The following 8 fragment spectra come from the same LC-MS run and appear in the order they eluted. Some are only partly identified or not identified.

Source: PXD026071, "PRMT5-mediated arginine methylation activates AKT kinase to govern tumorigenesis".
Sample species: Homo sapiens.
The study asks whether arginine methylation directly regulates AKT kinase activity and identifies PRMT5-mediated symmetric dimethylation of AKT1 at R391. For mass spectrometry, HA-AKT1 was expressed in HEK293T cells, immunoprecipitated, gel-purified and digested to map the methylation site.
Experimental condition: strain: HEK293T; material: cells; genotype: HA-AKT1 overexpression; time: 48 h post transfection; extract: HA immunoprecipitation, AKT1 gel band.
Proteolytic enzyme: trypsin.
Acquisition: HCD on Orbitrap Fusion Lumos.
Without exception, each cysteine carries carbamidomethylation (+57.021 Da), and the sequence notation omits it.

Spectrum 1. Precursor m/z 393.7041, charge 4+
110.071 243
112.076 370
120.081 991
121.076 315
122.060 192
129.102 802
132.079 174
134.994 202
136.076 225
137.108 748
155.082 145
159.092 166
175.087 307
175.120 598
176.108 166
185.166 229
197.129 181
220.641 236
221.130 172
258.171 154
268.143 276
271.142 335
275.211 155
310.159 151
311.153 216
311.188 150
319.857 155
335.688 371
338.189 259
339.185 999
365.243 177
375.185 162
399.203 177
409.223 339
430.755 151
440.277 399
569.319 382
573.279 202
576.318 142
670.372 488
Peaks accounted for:
120.08: F immonium
175.12: y1
670.37: y5
440.28: y3
569.32: y4
335.69: y5++
409.22: y6++
271.14: b2
110.07: H immonium
220.64: y3++
136.08: b2++
399.20: b3
Ranked matches: {"[+27.9949]-NKQDQLFTEHKR": "65%", "NK[+27.9949]QDQLFTEHKR": "25%"}
From protein: GATOR2 complex protein WDR24 (WDR24, Q96S15)
Residues: 110-121
Species: Homo sapiens

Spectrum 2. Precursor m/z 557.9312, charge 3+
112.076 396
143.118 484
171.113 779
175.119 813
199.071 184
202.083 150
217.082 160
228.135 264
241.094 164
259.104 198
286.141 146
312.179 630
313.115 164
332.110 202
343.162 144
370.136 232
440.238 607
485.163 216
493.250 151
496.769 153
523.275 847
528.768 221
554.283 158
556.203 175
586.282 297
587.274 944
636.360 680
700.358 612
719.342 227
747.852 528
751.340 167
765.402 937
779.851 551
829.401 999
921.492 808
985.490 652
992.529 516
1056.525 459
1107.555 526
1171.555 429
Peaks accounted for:
829.40: y6
587.27: y4
765.40: y6-CH4SO
523.28: y4-CH4SO
175.12: y1
921.49: y7-CH4SO
171.11: b2
636.36: y5-CH4SO
985.49: y7
312.18: y2
700.36: y5
440.24: y3
779.85: y14++
747.85: y14-CH4SO++
1107.56: y9-CH4SO
992.53: y8-CH4SO
143.12: a2
1056.53: y8
1171.56: y9
586.28: y9++
228.14: b3
719.34: y13-CH4SO++
528.77: y8++
332.11: int. SED
259.10: int. GGGS
199.07: int. SE-H2O
751.34: y13++
217.08: int. SE
554.28: y9-CH4SO++
496.77: y8-CH4SO++
493.25: y7++
202.08: int. GGS
286.14: int. K[+27.9949]E
343.16: int. DAK[+27.9949]
Ranked matches: {"LGGGSEDAK[+27.9949]EIM[+15.9949]QHR": "90%"}
Modified residues: formylation on K9 and oxidation on M12
Theoretical neutral mass: 1670.7682 Da
Precursor error: +2.1 ppm
From protein: RAC-alpha serine/threonine-protein kinase (AKT1, P31749)
Residues: 392-406
Species: Homo sapiens

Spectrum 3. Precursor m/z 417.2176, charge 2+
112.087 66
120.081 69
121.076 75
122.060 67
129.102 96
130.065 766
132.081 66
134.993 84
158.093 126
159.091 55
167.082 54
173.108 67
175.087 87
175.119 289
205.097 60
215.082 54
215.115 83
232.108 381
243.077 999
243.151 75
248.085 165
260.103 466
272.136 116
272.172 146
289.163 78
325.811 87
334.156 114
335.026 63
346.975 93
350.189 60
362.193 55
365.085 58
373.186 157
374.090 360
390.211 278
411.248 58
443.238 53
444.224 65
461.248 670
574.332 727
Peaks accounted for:
574.33: y6
461.25: y5
260.10: b2
232.11: a2
175.12: y1
390.21: y4
373.19: b3
158.09: y1-NH3
272.14: y3-NH3
215.12: y2-NH3
289.16: y3
112.09: R-NH3 immonium
444.22: b4
159.09: W immonium
443.24: y5-H2O
Ranked matches: {"GW[+15.9949]LATGGR": "75%", "other": "25%"}

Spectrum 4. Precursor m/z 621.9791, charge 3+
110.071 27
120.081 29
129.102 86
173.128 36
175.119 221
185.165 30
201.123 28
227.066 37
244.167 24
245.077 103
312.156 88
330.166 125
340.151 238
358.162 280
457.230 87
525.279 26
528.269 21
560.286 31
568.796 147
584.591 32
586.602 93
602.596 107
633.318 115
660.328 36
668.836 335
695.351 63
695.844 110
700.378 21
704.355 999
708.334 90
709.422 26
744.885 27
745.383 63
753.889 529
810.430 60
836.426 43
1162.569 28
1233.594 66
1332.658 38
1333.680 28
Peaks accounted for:
704.36: y13++
753.89: y14++
668.84: y12++
358.16: b3
340.15: b3-H2O
175.12: y1
568.80: y10++
330.17: a3
633.32: y11++
695.84: y13-NH3++
245.08: b2
708.33: y6
457.23: b4
695.35: y13-H2O++
810.43: y15++
836.43: y7
227.07: b2-H2O
660.33: y12-NH3++
173.13: int. SL-CO
560.29: y10-NH3++
201.12: int. SL
744.89: y14-H2O++
525.28: y9++
528.27: b5
Ranked matches: {"[+27.9949]-ESLVAAESGRKPYTGDR": "80%", "ES[+27.9949]LVAAESGRKPYTGDR": "10%"}
From protein: GATOR2 complex protein WDR24 (WDR24, Q96S15)
Residues: 357-373
Species: Homo sapiens

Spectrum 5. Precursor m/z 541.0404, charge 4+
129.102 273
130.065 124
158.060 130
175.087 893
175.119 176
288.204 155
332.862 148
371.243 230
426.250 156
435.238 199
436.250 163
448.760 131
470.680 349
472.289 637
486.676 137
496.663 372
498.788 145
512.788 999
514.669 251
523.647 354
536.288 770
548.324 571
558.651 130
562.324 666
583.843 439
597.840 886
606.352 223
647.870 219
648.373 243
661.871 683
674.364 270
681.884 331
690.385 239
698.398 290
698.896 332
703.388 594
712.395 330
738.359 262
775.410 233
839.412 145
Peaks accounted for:
512.79: b9++
597.84: b11++
661.87: b12++
562.32: b10++
703.39: b13-H2O++
712.40: b13++
738.36: y5
175.12: y1
288.20: y2
839.41: y6
448.76: b8++
Ranked matches: {"VARELGRNQVAQTWTM[+31.9898]LR": "20%", "VARELGRNQVAQTW[+31.9898]TMLR": "15%", "other": "65%"}

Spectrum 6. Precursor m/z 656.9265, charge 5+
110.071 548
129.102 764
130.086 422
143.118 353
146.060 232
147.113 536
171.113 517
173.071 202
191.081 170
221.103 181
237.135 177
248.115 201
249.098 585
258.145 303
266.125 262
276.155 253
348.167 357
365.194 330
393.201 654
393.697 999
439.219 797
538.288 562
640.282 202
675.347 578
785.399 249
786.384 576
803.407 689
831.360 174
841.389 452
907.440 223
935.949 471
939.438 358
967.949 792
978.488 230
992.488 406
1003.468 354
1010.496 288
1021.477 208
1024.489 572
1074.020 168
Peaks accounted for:
393.70: y6-NH3++
439.22: y3
129.10: y1-H2O
803.41: y6
393.20: y6-H2O++
675.35: y5
786.38: y6-NH3
1024.49: b19++
538.29: y4
110.07: H immonium
147.11: y1
171.11: b2
130.09: y1-NH3
1003.47: y7-H2O
143.12: a2
365.19: int. QHV
258.15: y2-H2O
266.13: int. QH
276.16: y2
785.40: y6-H2O
1021.48: y7
237.14: int. HV
Ranked matches: {"LGGGSEDAKEIM[+15.9949]QHRFFAGIVW[+31.9898]QHVYEK": "40%", "other": "60%"}

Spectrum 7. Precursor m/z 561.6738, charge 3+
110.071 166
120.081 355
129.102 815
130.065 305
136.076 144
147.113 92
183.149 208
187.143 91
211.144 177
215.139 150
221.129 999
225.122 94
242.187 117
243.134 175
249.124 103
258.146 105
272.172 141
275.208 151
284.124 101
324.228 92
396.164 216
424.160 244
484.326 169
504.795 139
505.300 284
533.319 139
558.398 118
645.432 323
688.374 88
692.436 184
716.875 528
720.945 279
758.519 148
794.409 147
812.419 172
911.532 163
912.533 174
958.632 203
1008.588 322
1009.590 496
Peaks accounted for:
129.10: y1-H2O
645.43: y6
720.95: y14++
958.63: y9
692.44: y13++
243.13: b2
812.42: b8
275.21: y2
215.14: a2
758.52: y7
794.41: b8-H2O
558.40: y5
258.15: int. LSG
284.12: int. GPE
225.12: b2-H2O
147.11: y1
Ranked matches: {"[+27.9949]-TLGPEAKSLLSGLLKK": "75%", "T[+27.9949]LGPEAKSLLSGLLKK": "10%", "other": "15%"}
From protein: RAC-alpha serine/threonine-protein kinase (AKT1, P31749)
Residues: 371-386
Species: Homo sapiens

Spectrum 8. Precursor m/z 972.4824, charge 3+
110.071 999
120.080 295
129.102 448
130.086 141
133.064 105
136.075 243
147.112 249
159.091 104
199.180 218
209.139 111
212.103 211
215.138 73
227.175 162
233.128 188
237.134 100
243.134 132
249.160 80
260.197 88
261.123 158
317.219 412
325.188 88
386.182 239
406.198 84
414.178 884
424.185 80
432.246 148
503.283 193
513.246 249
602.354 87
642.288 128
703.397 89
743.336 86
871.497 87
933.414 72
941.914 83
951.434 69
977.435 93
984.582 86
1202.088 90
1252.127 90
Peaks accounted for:
110.07: H immonium
414.18: b3
129.10: y1-H2O
317.22: y3
120.08: F immonium
513.25: b4
147.11: y1
386.18: a3
503.28: y5
432.25: y4
130.09: y1-NH3
642.29: b5
209.14: int. HV-CO
159.09: W immonium
237.13: int. HV
977.44: b16-H2O++
1202.09: y21++
703.40: y7
260.20: y2
602.35: y6
743.34: b6
941.91: b15-H2O++
Ranked matches: {"[+27.9949]-TFHVETPEEREEWTTAIQTVADGLK": "35%", "other": "65%"}